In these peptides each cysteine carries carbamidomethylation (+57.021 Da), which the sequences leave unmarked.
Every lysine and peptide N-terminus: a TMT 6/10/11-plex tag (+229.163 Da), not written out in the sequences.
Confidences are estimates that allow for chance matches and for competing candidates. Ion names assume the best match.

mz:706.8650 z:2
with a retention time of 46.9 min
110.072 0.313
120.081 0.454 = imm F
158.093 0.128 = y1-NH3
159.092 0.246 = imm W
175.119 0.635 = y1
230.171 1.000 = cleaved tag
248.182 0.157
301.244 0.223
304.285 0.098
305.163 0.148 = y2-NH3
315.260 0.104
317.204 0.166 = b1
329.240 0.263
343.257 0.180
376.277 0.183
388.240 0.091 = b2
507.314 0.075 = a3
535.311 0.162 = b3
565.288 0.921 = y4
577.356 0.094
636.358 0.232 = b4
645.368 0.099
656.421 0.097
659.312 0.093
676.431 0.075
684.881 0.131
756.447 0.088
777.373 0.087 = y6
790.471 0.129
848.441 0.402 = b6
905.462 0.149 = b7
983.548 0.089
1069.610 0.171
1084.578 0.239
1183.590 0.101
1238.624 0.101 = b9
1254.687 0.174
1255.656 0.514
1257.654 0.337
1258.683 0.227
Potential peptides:
- SAFTPDGWFR: almost certain
Theoretical neutral mass: 1411.7087 Da
Mass error: +4.7 ppm
Backbone bonds with an ion: 7 of 9
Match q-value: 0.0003
Protein: Acyl-CoA synthetase family member 3 (Acsf3, D3ZUX7)
Organism: Rattus norvegicus
Order taken from the database: P5-D6, W8-F9

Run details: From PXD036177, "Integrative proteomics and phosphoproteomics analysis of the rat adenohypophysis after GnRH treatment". Material from Rattus norvegicus was analysed. Sample details: material: adenohypophysis; multiplexed conditions: negative control and GnRH (gonadorelin) treated. Peptides were generated by digestion with trypsin. Instrument: Q Exactive HF; fragmentation: HCD.